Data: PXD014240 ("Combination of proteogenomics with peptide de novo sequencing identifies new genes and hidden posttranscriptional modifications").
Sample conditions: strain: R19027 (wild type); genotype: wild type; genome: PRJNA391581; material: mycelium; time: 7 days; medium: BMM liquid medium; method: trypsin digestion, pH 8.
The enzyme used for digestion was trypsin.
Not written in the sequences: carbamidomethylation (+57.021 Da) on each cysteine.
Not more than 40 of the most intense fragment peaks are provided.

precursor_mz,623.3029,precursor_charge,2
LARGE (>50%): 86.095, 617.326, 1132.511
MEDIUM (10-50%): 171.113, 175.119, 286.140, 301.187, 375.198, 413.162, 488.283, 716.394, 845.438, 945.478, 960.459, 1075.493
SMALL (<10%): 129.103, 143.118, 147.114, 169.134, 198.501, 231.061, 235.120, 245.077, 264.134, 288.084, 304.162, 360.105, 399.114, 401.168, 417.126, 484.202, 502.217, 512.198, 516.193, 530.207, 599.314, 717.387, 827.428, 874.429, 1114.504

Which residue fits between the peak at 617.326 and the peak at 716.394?
Between the peaks lies a gap of 99.068, matching valine (V), for which the residue mass is 99.068.

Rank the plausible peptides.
{"IGDDEVELAER": "confident"}

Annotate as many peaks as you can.
86.095 → Imm-L/I
143.118 → a2
171.113 → b2
175.119 → y1
231.061 → int DD
245.077 → int DE
286.140 → b3
288.084 → int GDD
304.162 → y2
360.105 → int DDE
375.198 → y3
401.168 → b4
417.126 → int GDDE
488.283 → y4
502.217 → a5
512.198 → b5-H2O
530.207 → b5
599.314 → y5-H2O
617.326 → y5
716.394 → y6
827.428 → y7-H2O
845.438 → y7
960.459 → y8
1075.493 → y9
1114.504 → y10-H2O
1132.511 → y10

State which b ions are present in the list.
b2, b3, b4 and b5.

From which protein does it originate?
FHF complex subunit HOOK-interacting protein C-terminal domain-containing protein (SMACR_07965, A0A8S8ZMQ1), residues 920 to 930.

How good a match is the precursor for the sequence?
The error is +2.2 ppm, given a calculated m/z of 623.3015.